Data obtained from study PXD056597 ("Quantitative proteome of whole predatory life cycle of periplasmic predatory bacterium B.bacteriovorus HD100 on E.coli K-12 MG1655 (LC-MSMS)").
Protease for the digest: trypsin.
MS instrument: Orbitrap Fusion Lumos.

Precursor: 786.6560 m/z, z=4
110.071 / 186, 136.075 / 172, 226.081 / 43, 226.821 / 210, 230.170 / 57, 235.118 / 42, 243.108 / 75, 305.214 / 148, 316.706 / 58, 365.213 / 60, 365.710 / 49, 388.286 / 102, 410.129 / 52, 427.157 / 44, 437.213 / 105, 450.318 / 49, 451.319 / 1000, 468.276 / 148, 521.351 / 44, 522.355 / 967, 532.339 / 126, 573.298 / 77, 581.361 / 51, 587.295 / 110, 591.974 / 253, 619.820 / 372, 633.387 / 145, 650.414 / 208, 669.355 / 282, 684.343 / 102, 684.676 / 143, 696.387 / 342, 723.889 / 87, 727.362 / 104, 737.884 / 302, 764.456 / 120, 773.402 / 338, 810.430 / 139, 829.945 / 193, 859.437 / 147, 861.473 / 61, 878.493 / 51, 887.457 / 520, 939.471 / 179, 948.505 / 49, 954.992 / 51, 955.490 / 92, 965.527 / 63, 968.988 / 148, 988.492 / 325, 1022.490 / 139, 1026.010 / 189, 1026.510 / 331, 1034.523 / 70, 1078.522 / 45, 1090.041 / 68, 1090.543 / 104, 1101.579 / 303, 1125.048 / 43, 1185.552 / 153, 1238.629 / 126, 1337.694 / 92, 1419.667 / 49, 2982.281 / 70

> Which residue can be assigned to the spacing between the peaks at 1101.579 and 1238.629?
The gap is 137.050, which matches histidine (H), residue mass 137.059.

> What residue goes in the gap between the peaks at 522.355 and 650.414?
With a residue mass of 128.059, glutamine (Q) matches the gap of 128.059.

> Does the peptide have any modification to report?
Yes. To report: a TMTpro tag on the N-terminus and a TMTpro tag on K21.

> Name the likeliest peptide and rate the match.
  (+304.21)-YIDYELHVHALDYNQSNNQAK(+304.21) - very high, 99%

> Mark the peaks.
110.071 Imm-H | 136.075 Imm-Y | 243.108 internal NQ | 305.214 cleaved tag | 437.213 internal HALD | 451.319 y1 | 468.276 b1 | 522.355 y2 | 581.361 b2 | 591.974 b12³⁺ | 619.820 b7²⁺ | 633.387 y3-NH3 | 650.414 y3 | 669.355 b8²⁺ | 684.343 b14³⁺ | 684.676 b14³⁺ M+1 | 696.387 b3 | 737.884 b9²⁺ | 764.456 y4 | 773.402 b10²⁺ | 829.945 b11²⁺ | 861.473 y5-NH3 | 878.493 y5 | 887.457 b12²⁺ | 948.505 y6-NH3 | 965.527 y6 | 968.988 b13²⁺ | 988.492 b5 | 1026.010 b14²⁺ | 1026.510 b14²⁺ M+1 | 1090.041 b15²⁺ | 1090.543 b15²⁺ M+1 | 1101.579 b6 | 1125.048 b16-NH3²⁺ | 1238.629 b7 | 1337.694 b8
Further peaks fit a co-eluting peptide: (+304.21)-NLYDEPHYYSALSYYR, 3+, precursor 786.72. Ions: 532.339 b2 | 810.430 b4 | 939.471 b5 | 1022.490 y8 | 1185.552 y9 | 1419.667 y11